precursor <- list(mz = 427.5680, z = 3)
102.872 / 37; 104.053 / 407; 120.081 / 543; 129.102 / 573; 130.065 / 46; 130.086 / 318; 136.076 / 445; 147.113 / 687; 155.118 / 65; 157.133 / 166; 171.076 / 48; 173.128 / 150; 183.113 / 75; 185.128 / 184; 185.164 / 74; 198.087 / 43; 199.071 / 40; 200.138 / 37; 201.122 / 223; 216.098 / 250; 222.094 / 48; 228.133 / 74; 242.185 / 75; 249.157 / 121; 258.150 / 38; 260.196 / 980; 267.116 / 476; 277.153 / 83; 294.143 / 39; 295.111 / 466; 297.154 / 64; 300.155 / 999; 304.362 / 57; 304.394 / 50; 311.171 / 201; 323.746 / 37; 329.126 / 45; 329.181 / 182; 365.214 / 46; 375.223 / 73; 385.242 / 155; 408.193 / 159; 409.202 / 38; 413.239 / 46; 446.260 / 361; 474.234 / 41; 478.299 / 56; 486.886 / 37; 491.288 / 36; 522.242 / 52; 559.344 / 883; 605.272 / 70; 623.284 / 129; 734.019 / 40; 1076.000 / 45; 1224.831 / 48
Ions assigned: 147.113 is y1, 260.196 is y2, 375.223 is y3, 446.260 is y4, 559.344 is y5, 295.111 is b2, 408.193 is b3, 522.242 is b4, 623.284 is b5, 129.102 is y1-18, 130.086 is y1-17, 242.185 is y2-18, 605.272 is b5-18, 267.116 is a2, 157.133 is internal LA-28, 173.128 is internal TV-28, 183.113 is internal TV-18, 185.128 is internal LA, 198.087 is internal NT-18, 200.138 is internal LN-28, 201.122 is internal TV, 216.098 is internal NT, 228.133 is internal LN, 249.157 is internal YL-28, 277.153 is internal YL, 300.155 is internal LAD, 311.171 is internal LNT-18, 329.181 is internal LNT, 385.242 is internal TVLA, 413.239 is internal LADI, 104.053 is imm. M, 136.076 is imm. Y
ID: MYLNTVLADIK
Confidence in the match: secure, 99%
Mods: none | Calculated mass: 1279.6846 Da | Backbone bonds with an ion: 9 of 10 | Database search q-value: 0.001 | From protein: Uncharacterized protein (PCOR1329_LOCUS53343, A0ABN9V2C1) | Neutral mass: 1279.682 Da

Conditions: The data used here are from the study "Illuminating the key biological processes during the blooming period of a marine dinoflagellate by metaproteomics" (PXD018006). The sample was prepared from Prorocentrum donghaiense. Sample conditions: material: cells (field phytoplankton); setting: coastal sea, dinoflagellate bloom area; extract: tryptic peptides, high-pH reversed-phase fraction. Proteolysis: trypsin. The instrument in this experiment was Q Exactive HF; ions were fragmented by HCD.